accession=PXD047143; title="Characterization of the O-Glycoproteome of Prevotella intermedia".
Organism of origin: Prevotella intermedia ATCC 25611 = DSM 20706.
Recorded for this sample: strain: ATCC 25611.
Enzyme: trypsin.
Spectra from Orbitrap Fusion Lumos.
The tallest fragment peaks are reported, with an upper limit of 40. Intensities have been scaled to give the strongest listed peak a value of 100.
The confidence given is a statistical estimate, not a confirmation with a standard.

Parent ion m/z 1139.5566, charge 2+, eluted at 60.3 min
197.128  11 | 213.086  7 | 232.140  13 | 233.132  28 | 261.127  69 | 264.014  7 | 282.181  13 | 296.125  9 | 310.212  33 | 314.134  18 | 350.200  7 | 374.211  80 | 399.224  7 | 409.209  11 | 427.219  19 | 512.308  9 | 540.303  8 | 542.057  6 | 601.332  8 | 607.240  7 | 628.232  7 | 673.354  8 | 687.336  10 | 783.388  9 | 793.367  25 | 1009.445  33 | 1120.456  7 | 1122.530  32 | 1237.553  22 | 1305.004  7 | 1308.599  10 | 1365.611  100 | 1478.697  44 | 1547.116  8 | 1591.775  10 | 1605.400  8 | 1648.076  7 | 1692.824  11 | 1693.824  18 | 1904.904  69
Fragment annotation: 232.140 y2 +GR | 793.367 y7 | 1009.445 y9 +SE | 1122.530 y10 +I | 1237.553 y11 +D | 1308.599 y12 +A | 1365.611 y13 +G | 1478.697 y14 +I | 1591.775 y15 +L | 1692.824 y16 +T | 1904.904 y18 +PD | 261.127 b2 +M[Oxidation]L | 374.211 b3 +L | 687.336 b6 +PDT | 197.128 b2-CH4SO | 310.212 b3-CH4SO | 233.132 a2 | 213.086 internal PD | 296.125 internal PDT-H2O | 314.134 internal PDT | 427.219 internal LPDT | 540.303 internal PDTLI | 1693.824 y16 iso1
Suggested sequence: M[Oxidation]LLPDTLIGADISEGMMEIGR - 99%
Mods: oxidation on M1
Formula: C96H164N24O33S3
Error: -3.0 ppm
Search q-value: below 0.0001